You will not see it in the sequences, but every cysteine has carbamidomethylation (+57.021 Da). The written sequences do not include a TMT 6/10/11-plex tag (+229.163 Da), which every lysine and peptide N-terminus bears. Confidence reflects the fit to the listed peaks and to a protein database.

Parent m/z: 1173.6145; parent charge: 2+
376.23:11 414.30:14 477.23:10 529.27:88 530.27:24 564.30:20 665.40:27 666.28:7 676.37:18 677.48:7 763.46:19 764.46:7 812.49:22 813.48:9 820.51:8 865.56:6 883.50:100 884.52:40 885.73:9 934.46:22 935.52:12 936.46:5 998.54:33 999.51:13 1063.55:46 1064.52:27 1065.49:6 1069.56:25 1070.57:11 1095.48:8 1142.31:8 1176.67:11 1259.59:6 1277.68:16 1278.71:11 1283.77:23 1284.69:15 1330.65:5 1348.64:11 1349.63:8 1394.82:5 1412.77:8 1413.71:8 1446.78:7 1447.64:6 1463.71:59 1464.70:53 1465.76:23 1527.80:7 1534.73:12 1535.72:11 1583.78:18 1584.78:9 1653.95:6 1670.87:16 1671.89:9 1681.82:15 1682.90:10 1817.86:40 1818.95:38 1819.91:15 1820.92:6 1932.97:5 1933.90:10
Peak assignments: 376.23 is y1 +K, 477.23 is y2 +T, 564.30 is y3 +S, 665.40 is y4 +T, 812.49 is y5 +F, 883.50 is y6 +A, 998.54 is y7 +D, 1069.56 is y8 +A, 1283.77 is y10 +LT, 1412.77 is y11 +E, 1583.78 is y13 +GN, 1670.87 is y14 +S, 1817.86 is y15 +F, 1932.97 is y16 +D, 414.30 is b2 +AL, 529.27 is b3 +D, 676.37 is b4 +F, 763.46 is b5 +S, 820.51 is b6 +G, 934.46 is b7 +N, 1063.55 is b8 +E, 1176.67 is b9 +L, 1277.68 is b10 +T, 1348.64 is b11 +A, 1463.71 is b12 +D, 1534.73 is b13 +A, 1681.82 is b14 +F, 865.56 is y6-H2O, 1394.82 is y11-H2O, 1259.59 is b10-H2O, 1330.65 is b11-H2O, 1446.78 is b12-NH3, 530.27 is b3 isotope, 666.28 is y4 isotope, 677.48 is b4 isotope, 764.46 is b5 isotope, 813.48 is y5 isotope, 884.52 is y6 isotope, 935.52 is b7 isotope, 999.51 is y7 isotope, 1064.52 is b8 isotope, 1070.57 is y8 isotope, 1278.71 is b10 isotope, 1284.69 is y10 isotope, 1349.63 is b11 isotope, 1413.71 is y11 isotope, 1447.64 is b12-NH3 isotope, 1464.70 is b12 isotope, 1535.72 is b13 isotope, 1584.78 is y13 isotope, 1671.89 is y14 isotope, 1682.90 is b14 isotope, 1818.95 is y15 isotope
Rank 1: ALDFSGNELTADAFTSTK
Probability correct: 99%
Modifications: only the fixed ones
Elemental formula: C98[13C]8H166N22[15N]2O35
Calculated monoisotopic mass: 2345.2157 Da
Error: -0.5 ppm
Explained intensity: 91%
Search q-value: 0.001
From protein: Ran-GTPase activating protein 1 C-terminal domain-containing protein (PECAL_1P10100, A0A8J2SF92)
Neutral mass: 2345.214 Da
Stretches of unproven order: A1-L2

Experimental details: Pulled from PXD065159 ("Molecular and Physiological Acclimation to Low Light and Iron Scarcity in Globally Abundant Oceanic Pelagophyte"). The sample was obtained from Pelagomonas calceolata. The sample: strain: CCMP1756; material: cells; medium: Aquil synthetic seawater; mixed conditions: iron replete, deplete and resupply at high and low light, day and night, plus pooled reference; fraction: 10. Cleaved with trypsin. Note that the data were acquired on LTQ Orbitrap Velos with CID fragmentation. Fragment m/z values are accurate only to about 0.5.